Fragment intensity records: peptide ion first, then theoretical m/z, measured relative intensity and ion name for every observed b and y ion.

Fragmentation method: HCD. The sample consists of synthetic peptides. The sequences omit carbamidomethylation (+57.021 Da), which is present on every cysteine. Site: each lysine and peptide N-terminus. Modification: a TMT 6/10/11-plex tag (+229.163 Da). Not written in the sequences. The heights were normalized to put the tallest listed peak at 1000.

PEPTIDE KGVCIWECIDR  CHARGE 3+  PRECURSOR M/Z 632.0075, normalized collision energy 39
MZ=175.119|INT=1000 y1
MZ=452.278|INT=720 b4 2+
MZ=508.820|INT=470 b5 2+
MZ=666.381|INT=440 b7 2+
MZ=601.860|INT=290 b6 2+
MZ=563.261|INT=260 y4
MZ=372.263|INT=230 b3 2+
MZ=878.383|INT=230 y6
MZ=322.728|INT=200 b2 2+
MZ=692.303|INT=160 y5
MZ=860.452|INT=150 b10 2+
MZ=746.396|INT=120 b8 2+
MZ=294.218|INT=80 b1 2+
MZ=1151.497|INT=80 y8
MZ=290.146|INT=70 y2
MZ=403.230|INT=60 y3
MZ=991.467|INT=60 y7
MZ=1307.587|INT=60 y10
MZ=903.549|INT=50 b4
MZ=644.450|INT=40 b2
MZ=743.518|INT=40 b3
MZ=1016.633|INT=30 b5

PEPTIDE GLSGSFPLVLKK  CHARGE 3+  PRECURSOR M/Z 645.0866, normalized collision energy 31
MZ=778.430|INT=1000 b6
MZ=578.415|INT=910 y6 2+
MZ=779.492|INT=640 b11 2+
MZ=846.618|INT=610 y3
MZ=767.492|INT=520 y10 2+
MZ=376.276|INT=500 y1
MZ=733.534|INT=440 y2
MZ=988.567|INT=420 b8
MZ=423.812|INT=380 y3 2+
MZ=473.347|INT=370 y4 2+
MZ=631.361|INT=370 b5
MZ=945.686|INT=320 y4
MZ=1155.823|INT=300 y6
MZ=400.276|INT=290 b2
MZ=1087.635|INT=220 b9
MZ=651.949|INT=190 y7 2+
MZ=723.976|INT=190 y9 2+
MZ=824.034|INT=190 y11 2+
MZ=367.270|INT=160 y2 2+
MZ=487.308|INT=150 b3
MZ=287.192|INT=130 b1
MZ=1058.770|INT=130 y5
MZ=544.329|INT=100 b4
MZ=1200.719|INT=90 b10
MZ=695.465|INT=60 y8 2+

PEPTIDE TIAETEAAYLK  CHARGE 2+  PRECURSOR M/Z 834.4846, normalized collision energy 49
MZ=331.218|INT=1000 b1
MZ=444.302|INT=460 b2
MZ=376.276|INT=360 y1
MZ=515.339|INT=340 b3
MZ=644.382|INT=300 b4
MZ=874.472|INT=220 b6
MZ=489.360|INT=180 y2
MZ=745.429|INT=140 b5
MZ=945.509|INT=140 b7
MZ=652.423|INT=80 y3
MZ=1016.546|INT=50 b8
MZ=723.460|INT=40 y4
MZ=794.497|INT=30 y5

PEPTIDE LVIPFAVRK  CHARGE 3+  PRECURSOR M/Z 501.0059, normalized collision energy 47
MZ=442.323|INT=1000 b2
MZ=555.407|INT=820 b3
MZ=343.254|INT=670 b1
MZ=376.276|INT=400 y1
MZ=946.604|INT=320 y6
MZ=473.805|INT=150 y6 2+
MZ=530.347|INT=70 y7 2+
MZ=799.528|INT=60 b5
MZ=579.882|INT=50 y8 2+
MZ=1059.688|INT=50 y7
MZ=870.565|INT=40 b6
MZ=849.551|INT=30 y5
MZ=1158.756|INT=30 y8
MZ=266.692|INT=20 y2 2+
MZ=631.445|INT=20 y3

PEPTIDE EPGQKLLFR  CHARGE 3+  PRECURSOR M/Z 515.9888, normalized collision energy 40
MZ=594.377|INT=1000 y8 2+
MZ=499.805|INT=610 b5 2+
MZ=359.213|INT=590 b1
MZ=175.119|INT=490 y1
MZ=556.347|INT=390 b6 2+
MZ=612.889|INT=210 b7 2+
MZ=513.287|INT=110 b3
MZ=686.424|INT=110 b8 2+
MZ=641.346|INT=80 b4
MZ=435.271|INT=70 y3
MZ=548.355|INT=70 y4
MZ=1187.746|INT=70 y8
MZ=322.187|INT=60 y2
MZ=545.850|INT=50 y7 2+
MZ=456.266|INT=30 b2
MZ=517.340|INT=30 y6 2+
MZ=453.310|INT=20 y5 2+
MZ=1090.693|INT=20 y7
MZ=905.613|INT=10 y5

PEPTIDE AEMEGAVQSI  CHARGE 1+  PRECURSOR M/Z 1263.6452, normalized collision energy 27
MZ=917.460|INT=1000 b7
MZ=818.392|INT=730 b6
MZ=1045.519|INT=620 b8
MZ=690.333|INT=430 b4
MZ=1132.551|INT=290 b9
MZ=747.354|INT=190 b5
MZ=430.250|INT=180 b2
MZ=561.290|INT=170 b3
MZ=301.207|INT=70 b1
MZ=347.193|INT=20 y3
MZ=834.403|INT=10 y8
MZ=963.445|INT=10 y9